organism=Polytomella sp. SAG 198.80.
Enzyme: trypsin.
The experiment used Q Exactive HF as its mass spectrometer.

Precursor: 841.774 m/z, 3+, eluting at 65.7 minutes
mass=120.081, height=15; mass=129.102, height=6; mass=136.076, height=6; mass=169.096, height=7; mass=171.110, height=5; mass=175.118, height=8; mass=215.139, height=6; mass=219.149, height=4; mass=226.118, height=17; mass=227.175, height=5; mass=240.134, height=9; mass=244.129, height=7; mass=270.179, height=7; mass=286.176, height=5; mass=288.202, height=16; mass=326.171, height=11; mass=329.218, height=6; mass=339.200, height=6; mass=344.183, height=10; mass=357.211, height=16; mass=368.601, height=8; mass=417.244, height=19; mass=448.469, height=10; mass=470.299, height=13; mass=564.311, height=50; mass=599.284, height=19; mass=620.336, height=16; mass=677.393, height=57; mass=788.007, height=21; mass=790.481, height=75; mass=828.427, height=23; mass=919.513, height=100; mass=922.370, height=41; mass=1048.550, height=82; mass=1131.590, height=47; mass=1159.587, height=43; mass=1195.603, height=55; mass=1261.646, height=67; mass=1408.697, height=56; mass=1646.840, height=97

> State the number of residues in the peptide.
The peptide is 22 residues long.

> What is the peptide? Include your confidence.
ATALIETLPAAFEM[Oxidation]EEILFELR
Certainty: very strong

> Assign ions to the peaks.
{"y1": 175.118, "y2": 288.202, "y3": 417.244, "y4": 564.311, "y5": 677.393, "y5(2+)": 339.200, "y6": 790.481, "y7": 919.513, "y8": 1048.550, "y9": 1195.603, "b3": 244.129, "b4": 357.211, "b5": 470.299, "y14-CH4SO": 1646.840, "y19-H2O(2+)": 1131.590, "b3-H2O": 226.118, "a4": 329.218, "int. PA": 169.096, "int. TL": 215.139, "int. LI": 227.175, "int. PAA": 240.134, "int. TAL": 286.176, "int. IET-H2O": 326.171, "int. IET": 344.183, "immonium F": 120.081}

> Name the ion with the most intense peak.
The m/z 919.513 peak is y7, meaning the last 7 residues (EILFELR), charge 1+.

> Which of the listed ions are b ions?
b3, b4 and b5.

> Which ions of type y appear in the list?
y1, y2, y3, y4, y5, y6, y7, y8 and y9.